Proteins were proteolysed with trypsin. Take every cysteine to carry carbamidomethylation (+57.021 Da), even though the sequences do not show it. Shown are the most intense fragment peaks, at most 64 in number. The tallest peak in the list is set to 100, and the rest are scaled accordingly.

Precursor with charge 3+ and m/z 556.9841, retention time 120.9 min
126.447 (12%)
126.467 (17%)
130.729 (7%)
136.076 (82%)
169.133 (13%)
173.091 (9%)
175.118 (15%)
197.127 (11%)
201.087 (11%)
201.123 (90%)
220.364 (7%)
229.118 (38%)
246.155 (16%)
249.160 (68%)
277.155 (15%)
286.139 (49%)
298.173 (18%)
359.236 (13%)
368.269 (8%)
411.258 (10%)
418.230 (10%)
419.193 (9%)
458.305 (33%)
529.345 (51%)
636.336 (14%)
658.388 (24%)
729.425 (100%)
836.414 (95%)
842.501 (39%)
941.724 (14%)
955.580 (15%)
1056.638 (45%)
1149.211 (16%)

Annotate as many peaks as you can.
175.12 (y1); 246.16 (y2); 359.24 (y3); 458.31 (y4); 529.35 (y5); 658.39 (y6); 729.43 (y7); 842.50 (y8); 955.58 (y9); 1056.64 (y10); 229.12 (b2); 286.14 (b3); 201.12 (a2); 169.13 (int. PV-CO); 173.09 (int. AE-CO); 197.13 (int. PV); 201.09 (int. AE); 298.17 (int. PVT); 411.26 (int. PVTL)

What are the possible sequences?
DLGMPVTLIAEAVLAR - 99%

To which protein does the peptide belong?
6-phosphogluconate dehydrogenase, decarboxylating (SMACR_02832, A0A8S9A005), residues 274 to 289.

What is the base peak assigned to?
The ion at m/z 729.425 is y7, corresponding to the last 7 residues (AEAVLAR), charge 1+.